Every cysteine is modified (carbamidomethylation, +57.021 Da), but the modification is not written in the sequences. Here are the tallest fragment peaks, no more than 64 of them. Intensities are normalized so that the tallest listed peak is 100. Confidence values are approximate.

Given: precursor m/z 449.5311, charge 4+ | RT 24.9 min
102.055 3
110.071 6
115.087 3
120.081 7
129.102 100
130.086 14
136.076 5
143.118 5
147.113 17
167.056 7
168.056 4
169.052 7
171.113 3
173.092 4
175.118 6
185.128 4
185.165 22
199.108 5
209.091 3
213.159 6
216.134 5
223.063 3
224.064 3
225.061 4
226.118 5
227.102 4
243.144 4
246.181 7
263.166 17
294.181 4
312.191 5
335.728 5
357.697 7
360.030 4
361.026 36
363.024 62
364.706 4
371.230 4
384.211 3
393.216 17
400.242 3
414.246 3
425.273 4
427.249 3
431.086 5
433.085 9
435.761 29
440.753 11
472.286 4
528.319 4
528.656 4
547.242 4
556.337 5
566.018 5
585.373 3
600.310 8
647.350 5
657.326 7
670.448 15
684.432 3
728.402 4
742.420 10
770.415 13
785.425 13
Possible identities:
* VLNKKTPESKPTILVK (confidence 90%)
Mods: none
Molecular formula: C82H147N21O23
Precursor mass error: -1.4 ppm
Explained intensity: 35%
Backbone bonds with an ion: 6 of 15
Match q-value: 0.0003
Protein's organism: Homo sapiens
What each peak is: 147.113 = y1; 246.181 = y2; 670.448 = y6; 335.728 = y6^2; 556.337 = y10^2; 371.230 = y10^3; 528.319 = y14^3; 566.018 = y15^3; 213.159 = b2; 684.432 = b6; 129.102 = y1-H2O; 130.086 = y1-NH3; 185.165 = a2; 102.055 = imm E; 528.656 = y14^3 M+1

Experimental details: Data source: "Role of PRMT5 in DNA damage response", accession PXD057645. Organism(s): Homo sapiens. The protein sample was treated with trypsin for digestion. Fragmentation was carried out by HCD, with Orbitrap Exploris 240 as the instrument.